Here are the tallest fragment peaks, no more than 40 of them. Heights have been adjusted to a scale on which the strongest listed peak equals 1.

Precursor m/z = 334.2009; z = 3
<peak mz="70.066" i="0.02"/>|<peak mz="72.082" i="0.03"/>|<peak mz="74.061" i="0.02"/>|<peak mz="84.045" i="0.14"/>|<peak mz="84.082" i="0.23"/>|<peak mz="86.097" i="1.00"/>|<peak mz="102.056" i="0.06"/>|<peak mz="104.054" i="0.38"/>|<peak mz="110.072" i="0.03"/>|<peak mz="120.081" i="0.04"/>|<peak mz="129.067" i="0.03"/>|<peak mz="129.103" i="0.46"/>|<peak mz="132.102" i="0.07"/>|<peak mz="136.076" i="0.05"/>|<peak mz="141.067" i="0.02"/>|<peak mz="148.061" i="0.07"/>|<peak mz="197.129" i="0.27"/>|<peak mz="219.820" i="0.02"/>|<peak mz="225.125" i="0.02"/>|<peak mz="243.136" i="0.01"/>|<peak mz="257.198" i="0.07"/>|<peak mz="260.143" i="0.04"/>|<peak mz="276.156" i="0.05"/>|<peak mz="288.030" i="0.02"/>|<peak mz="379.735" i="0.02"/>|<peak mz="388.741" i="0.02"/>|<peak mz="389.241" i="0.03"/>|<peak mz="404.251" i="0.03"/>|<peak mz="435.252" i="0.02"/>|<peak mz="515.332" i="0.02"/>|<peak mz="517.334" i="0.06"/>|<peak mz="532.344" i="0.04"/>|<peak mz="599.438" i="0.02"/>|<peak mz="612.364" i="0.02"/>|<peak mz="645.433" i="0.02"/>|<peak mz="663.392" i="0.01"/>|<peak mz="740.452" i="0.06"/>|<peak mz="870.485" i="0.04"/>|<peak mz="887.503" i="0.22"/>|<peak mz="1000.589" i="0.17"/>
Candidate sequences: {"[Gln->pyro-Glu]-QLMKKKEL": 0.99}
Mods: cyclisation to pyroglutamate on the N-terminus
Calculated mass: 999.5787 Da
Mass error: +2.2 ppm
Share of listed intensity explained: 69%
Bonds covered: 6 of 7
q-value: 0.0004
Protein: ESF1 homolog (ESF1, Q9H501)
Order taken from the database: Q1-L2
Fragment ions: 86.097 -> imm. L/I, 104.054 -> imm. M, 197.129 -> a2, 84.082 -> imm. K-17, 1000.589 -> parent, 84.045 -> a1, 132.102 -> y1, 257.198 -> int KK, 740.452 -> b6, 102.056 -> imm. E, 517.334 -> y4, 260.143 -> int MK, 389.241 -> y3, 225.125 -> b2, 645.433 -> y5, 379.735 -> y6-18^2, 388.741 -> y6^2, 612.364 -> b5, 435.252 -> b7^2, 243.136 -> y2-18

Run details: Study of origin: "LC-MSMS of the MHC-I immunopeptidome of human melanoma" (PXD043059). The specimen is from Homo sapiens. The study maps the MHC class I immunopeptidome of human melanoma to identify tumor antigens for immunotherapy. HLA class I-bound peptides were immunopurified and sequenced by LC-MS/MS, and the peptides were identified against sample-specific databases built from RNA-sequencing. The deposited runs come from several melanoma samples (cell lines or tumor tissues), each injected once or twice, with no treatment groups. Experimental condition: extract: MHC class I immunoprecipitated peptides. Take into account that no protease digestion was applied to these peptides. For these measurements the instrument was orbitrap.